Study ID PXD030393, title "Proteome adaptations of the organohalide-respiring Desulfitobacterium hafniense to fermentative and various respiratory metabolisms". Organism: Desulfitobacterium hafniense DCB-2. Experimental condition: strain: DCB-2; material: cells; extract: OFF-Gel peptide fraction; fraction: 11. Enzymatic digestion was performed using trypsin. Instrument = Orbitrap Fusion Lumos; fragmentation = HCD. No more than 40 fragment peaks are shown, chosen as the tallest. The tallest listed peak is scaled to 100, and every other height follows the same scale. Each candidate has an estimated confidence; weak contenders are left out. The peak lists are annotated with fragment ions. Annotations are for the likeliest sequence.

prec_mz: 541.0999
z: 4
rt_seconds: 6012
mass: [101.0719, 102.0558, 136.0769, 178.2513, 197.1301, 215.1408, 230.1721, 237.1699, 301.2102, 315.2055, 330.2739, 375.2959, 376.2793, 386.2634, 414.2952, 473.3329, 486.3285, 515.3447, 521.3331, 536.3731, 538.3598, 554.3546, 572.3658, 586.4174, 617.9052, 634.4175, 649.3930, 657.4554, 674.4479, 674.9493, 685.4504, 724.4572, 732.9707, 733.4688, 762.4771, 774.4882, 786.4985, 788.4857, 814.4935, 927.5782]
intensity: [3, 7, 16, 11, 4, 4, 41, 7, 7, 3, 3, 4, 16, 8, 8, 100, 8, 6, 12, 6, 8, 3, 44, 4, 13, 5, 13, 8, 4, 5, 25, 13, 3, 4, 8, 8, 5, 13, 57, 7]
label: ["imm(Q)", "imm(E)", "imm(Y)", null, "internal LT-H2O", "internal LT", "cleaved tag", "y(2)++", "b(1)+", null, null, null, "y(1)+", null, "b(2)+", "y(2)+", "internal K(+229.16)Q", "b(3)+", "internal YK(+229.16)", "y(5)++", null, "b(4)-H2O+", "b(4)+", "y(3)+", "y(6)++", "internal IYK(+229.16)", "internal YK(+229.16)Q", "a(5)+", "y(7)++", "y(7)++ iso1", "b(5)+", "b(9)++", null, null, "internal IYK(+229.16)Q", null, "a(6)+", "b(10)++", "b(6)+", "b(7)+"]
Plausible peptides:
  (+229.16)-ALTGLEIYK(+229.16)QLPK(+229.16) | 0.99
Modified residues: a TMT 6/10/11-plex tag on the N-terminus, a TMT 6/10/11-plex tag on K9 and a TMT 6/10/11-plex tag on K13 | Theoretical neutral mass: 2160.3491 Da | Error: +9.9 ppm | Share of listed intensity explained: 90% | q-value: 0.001 | Protein match: CO dehydrogenase/acetyl-CoA synthase delta subunit, TIM barrel (Dhaf_2796, B8FXA1) | Protein positions: 2-14 | Residues the ladder does not order: none